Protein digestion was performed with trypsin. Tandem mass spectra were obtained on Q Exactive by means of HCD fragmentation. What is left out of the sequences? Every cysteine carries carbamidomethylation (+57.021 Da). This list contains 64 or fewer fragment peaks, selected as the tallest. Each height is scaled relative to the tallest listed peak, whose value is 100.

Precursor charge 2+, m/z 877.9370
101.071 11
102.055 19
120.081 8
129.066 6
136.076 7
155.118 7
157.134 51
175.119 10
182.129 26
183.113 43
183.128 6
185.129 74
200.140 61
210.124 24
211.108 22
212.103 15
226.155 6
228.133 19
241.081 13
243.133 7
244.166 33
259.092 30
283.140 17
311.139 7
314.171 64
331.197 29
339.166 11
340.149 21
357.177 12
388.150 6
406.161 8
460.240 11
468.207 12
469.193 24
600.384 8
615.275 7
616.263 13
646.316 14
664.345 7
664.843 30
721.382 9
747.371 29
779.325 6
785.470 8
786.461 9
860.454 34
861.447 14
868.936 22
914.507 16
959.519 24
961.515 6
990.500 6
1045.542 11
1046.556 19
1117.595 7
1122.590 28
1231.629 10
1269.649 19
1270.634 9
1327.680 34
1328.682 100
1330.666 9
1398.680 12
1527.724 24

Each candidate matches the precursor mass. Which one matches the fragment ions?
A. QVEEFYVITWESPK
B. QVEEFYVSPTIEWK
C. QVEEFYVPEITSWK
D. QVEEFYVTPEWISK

Option A: QVEEFYVITWESPK.

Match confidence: very high, 99%
Annotated peaks: 101.071: a1; 102.055: Imm-E; 120.081: Imm-F; 136.076: Imm-Y; 200.140: a2; 210.124: b2-H2O; 211.108: b2-NH3; 226.155: y2-H2O; 228.133: b2; 241.081: int. EE-H2O; 244.166: y2; 259.092: int. EE; 311.139: int. FY; 314.171: y3-NH3; 331.197: y3; 339.166: b3-H2O; 340.149: b3-NH3; 357.177: b3; 388.150: int. EEF-H2O; 406.161: int. EEF; 460.240: y4; 468.207: b4-H2O; 469.193: b4-NH3; 615.275: b5-H2O; 616.263: b5-NH3; 646.316: y5; 747.371: y6; 779.325: b6-NH3; 860.454: y7; 868.936: parent-H2O²⁺; 959.519: y8; 990.500: b8-H2O; 1122.590: y9; 1269.649: y10; 1398.680: y11; 1527.724: y12